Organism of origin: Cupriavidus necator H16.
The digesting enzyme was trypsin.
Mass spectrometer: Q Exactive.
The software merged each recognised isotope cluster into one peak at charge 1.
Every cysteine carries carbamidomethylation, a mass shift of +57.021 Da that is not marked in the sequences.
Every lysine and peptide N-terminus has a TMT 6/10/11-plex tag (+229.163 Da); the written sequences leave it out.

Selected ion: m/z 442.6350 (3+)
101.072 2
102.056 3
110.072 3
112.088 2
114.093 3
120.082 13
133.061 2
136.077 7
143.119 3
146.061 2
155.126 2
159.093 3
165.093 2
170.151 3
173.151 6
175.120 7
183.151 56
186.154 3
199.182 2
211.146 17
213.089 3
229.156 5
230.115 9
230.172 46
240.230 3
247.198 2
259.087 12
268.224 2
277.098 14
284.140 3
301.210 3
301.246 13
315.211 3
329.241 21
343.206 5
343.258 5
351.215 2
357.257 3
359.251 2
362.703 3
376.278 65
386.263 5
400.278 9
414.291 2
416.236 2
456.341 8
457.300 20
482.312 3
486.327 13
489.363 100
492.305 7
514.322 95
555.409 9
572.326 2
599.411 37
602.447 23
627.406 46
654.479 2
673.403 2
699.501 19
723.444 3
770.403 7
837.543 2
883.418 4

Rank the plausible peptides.
1. VAGGIPIIK	99%

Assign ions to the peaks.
[(183.151, "int(IP-CO)"), (211.146, "int(IP)"), (230.172, "cleaved tag"), (301.246, "a1"), (329.241, "b1"), (359.251, "y1-NH3"), (376.278, "y1"), (400.278, "b2"), (457.300, "b3"), (486.327, "a4"), (489.363, "y2"), (514.322, "b4"), (599.411, "a5"), (602.447, "y3"), (627.406, "b5"), (699.501, "y4"), (837.543, "b7")]

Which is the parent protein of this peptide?
Homoserine dehydrogenase (thrA, Q0K9F8), residues 132 to 140.

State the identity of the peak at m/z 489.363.
The peak at m/z 489.363 is y2: the last 2 residues (IK), charge 1+.

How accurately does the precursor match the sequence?
Referenced to the computed m/z of 442.6355, the error is -1.2 ppm.

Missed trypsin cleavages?
Zero missed sites.